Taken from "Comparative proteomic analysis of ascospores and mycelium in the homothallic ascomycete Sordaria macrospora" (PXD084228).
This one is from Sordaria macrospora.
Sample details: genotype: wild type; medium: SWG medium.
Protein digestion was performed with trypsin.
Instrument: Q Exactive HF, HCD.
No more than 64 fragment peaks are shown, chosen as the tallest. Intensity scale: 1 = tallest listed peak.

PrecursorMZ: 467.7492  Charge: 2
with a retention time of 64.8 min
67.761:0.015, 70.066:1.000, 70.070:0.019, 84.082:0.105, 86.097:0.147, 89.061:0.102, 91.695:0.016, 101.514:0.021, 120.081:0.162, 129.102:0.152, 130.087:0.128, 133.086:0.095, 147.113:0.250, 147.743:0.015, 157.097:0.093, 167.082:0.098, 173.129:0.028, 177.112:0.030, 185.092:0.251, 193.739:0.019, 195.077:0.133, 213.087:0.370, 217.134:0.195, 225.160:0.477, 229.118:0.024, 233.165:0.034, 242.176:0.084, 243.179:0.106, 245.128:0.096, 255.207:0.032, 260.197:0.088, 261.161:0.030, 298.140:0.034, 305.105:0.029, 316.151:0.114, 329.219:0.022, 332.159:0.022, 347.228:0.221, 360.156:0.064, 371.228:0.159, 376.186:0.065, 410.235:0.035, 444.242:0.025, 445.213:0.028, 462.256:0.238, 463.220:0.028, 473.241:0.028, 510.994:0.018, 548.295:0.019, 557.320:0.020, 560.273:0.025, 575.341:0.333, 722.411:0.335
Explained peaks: {"y1": 147.11, "y2": 260.20, "y3": 347.23, "y4": 462.26, "y5": 575.34, "y6": 722.41, "y7++": 410.24, "b2": 213.09, "b3": 360.16, "b4": 473.24, "y1-H2O": 129.10, "y1-NH3": 130.09, "y3-H2O": 329.22, "y4-H2O": 444.24, "b2-H2O": 195.08, "a2": 185.09, "a3": 332.16, "internal PF-CO": 217.13, "internal LD": 229.12, "internal FL-CO": 233.17, "internal PF": 245.13, "internal FL": 261.16, "internal LDS-H2O": 298.14, "internal LDS": 316.15, "internal FLD": 376.19, "internal FLDS": 463.22, "internal PFLDS": 560.27, "immonium P": 70.07, "immonium K-NH3": 84.08, "immonium L/I": 86.10, "immonium F": 120.08}
Putative IDs:
* (fo)-SPFLDSLK (85%)
Mods: formylation on the N-terminus | Elemental formula: C43H67N9O14 | Calculated monoisotopic mass: 933.4807 Da | Precursor error: +3.3 ppm | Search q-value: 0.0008 | Residues whose order the peaks leave open: none